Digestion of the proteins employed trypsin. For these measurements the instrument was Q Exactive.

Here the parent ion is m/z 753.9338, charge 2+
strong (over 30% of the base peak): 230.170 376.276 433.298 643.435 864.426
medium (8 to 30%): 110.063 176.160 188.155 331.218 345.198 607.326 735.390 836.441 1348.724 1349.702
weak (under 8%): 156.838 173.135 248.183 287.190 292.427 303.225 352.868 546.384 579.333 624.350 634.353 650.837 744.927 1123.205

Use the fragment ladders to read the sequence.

From precursor m/z 753.9338 and charge 2+, the neutral mass comes to 1505.853 Da.

y ladder, starting at 19.018 for water plus a proton, read from the C-terminus:
y1 376.276: +357.258 = K(+229.16)
y2 433.298: +57.022 = G
y3 546.384: +113.086 = L/I
y4 643.435: +97.051 = P
Beyond the last y ion, up to the whole peptide (MH+): 863.43 = a gap, not read here

In the b series, reading runs from the N-terminus and begins at a proton (1.007):
b1 331.218: +330.211 = T with the terminal +229.16
b3 607.326: +276.108 = perhaps E + F (order unknown)
b4 735.390: +128.064 = Q
b5 864.426: +129.036 = E

Result: [TMT6plex]-T[276.108]QEPLGK[TMT6plex], incomplete where a mass is shown. Leu and Ile weigh the same, so both are written L.

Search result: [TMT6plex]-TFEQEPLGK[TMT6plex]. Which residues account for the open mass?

The gap of 276.108 is FE, calculated 276.111.
Peptide mass: 1505.850 Da (calculated).

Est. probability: 0.99
Peak annotations: 230.170 -> cleaved tag, 303.225 -> a1, 331.218 -> b1, 376.276 -> y1, 433.298 -> y2, 546.384 -> y3, 579.333 -> a3, 607.326 -> b3, 643.435 -> y4, 735.390 -> b4, 744.927 -> precursor-H2O++, 836.441 -> a5, 864.426 -> b5